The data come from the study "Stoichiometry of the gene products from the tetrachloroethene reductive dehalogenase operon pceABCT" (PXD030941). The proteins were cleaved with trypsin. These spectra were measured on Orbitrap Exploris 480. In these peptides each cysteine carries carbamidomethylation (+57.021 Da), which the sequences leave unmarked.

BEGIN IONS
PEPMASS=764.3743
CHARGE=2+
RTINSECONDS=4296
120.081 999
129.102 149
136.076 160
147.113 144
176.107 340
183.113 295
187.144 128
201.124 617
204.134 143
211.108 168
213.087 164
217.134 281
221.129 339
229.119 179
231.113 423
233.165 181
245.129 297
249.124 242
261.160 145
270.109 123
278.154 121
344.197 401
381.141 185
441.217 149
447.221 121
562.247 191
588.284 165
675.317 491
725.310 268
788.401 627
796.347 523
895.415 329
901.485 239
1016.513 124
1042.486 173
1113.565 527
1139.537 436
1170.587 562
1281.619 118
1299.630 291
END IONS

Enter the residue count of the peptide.
13 residues in total.

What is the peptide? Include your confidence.
1. EVEGPDILSFYMK, 0.99

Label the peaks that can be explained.
120.081: immonium F, 129.102: y1-H2O, 136.076: immonium Y, 147.113: y1, 201.124: a2, 211.108: b2-H2O, 213.087: int(PD), 229.119: b2, 270.109: int(GPD), 278.154: y2, 441.217: y3, 588.284: y4, 675.317: y5, 788.401: y6, 901.485: y7, 1016.513: y8, 1113.565: y9, 1170.587: y10, 1281.619: y11-H2O, 1299.630: y11

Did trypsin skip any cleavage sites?
No missed sites.

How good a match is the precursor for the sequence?
That is an error of +0.9 ppm, since the calculated m/z is 764.3736.

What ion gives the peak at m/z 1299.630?
The peak at m/z 1299.630 is assigned to y11, which represents the last 11 residues (EGPDILSFYMK), charge 1+.

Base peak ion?
The ion at m/z 120.081 is immonium F, corresponding to the immonium ion of phenylalanine.